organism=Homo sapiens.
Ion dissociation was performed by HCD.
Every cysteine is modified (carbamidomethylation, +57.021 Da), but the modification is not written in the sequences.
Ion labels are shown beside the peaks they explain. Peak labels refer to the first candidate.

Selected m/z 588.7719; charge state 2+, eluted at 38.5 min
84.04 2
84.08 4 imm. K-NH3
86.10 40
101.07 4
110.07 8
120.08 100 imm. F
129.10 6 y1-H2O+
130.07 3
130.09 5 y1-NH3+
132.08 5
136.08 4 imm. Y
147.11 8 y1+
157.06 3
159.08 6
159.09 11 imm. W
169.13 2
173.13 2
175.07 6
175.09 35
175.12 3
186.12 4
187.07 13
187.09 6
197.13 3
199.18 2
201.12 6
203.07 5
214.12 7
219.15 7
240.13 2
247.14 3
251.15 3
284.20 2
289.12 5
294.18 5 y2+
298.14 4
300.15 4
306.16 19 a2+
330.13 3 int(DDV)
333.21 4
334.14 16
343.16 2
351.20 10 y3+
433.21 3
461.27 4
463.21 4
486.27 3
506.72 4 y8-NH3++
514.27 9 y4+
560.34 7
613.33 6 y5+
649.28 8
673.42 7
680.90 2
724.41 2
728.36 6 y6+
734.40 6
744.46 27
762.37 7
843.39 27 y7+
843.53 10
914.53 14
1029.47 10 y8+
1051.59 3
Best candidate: FWDDVYGFK [99%]
Modifications: none; Calculated mass: 1175.5288 Da; Bond coverage: 8 of 8; From protein: Protein arginine N-methyltransferase 3 (PRMT3, O60678); Species: Homo sapiens; Measured neutral mass: 1175.529 Da; Order taken from the database: none